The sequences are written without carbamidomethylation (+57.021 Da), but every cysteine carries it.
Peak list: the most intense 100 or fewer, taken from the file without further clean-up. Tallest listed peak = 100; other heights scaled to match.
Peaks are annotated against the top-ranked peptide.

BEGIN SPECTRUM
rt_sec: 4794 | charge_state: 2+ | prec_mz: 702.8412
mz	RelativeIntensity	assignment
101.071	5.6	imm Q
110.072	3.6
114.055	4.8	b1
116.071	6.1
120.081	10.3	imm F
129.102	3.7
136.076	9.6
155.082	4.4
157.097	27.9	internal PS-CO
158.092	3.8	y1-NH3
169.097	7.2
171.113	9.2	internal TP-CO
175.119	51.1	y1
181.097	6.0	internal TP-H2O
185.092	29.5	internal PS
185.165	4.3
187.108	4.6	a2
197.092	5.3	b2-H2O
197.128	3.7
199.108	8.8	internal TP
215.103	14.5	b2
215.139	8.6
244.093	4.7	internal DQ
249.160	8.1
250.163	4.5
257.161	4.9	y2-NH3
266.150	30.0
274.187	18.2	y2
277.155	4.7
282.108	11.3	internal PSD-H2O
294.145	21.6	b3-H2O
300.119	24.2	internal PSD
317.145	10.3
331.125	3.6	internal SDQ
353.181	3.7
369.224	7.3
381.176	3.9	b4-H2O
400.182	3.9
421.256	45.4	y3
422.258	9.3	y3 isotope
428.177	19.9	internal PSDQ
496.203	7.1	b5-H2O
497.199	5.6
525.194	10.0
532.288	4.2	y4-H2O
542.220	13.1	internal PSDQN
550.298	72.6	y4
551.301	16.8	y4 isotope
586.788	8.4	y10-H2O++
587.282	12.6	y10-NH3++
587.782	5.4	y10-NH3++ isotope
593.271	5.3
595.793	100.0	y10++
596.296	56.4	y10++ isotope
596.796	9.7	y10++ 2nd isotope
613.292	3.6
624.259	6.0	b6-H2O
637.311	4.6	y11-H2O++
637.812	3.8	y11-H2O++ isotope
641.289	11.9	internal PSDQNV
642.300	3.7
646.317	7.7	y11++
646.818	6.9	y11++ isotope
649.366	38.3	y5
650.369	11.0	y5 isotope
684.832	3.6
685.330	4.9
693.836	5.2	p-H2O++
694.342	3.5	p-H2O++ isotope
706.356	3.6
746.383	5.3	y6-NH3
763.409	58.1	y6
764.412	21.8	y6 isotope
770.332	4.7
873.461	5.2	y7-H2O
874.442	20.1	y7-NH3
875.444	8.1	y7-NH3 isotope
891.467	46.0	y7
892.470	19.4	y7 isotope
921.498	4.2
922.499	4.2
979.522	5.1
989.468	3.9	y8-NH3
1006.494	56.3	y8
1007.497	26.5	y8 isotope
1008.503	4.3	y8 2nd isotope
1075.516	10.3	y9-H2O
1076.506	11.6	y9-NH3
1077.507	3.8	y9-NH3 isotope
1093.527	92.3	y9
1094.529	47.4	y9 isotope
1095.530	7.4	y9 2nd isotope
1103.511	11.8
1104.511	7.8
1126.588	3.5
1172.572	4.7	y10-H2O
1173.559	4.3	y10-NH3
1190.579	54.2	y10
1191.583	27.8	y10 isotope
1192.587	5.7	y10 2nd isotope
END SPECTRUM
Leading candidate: [Acetyl]-ATPSDQNVEFVR
Assignment confidence: confident, 99%
Mods: acetylation on the N-terminus | Molecular formula: C60H93N17O22 | Monoisotopic mass: 1403.6681 Da | Precursor mass error: -0.2 ppm | Bond coverage: 11 of 11 | From protein: Uricase (uox, A0A8C4IAE6) | Position in protein: 2-13 | Taxon: Dicentrarchus labrax

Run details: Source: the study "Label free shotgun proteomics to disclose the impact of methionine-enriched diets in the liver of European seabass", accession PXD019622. Species: Dicentrarchus labrax. Recorded for this sample: material: liver; time: 85 days of feeding. Digestion protease: trypsin. The mass spectrometer was Q Exactive.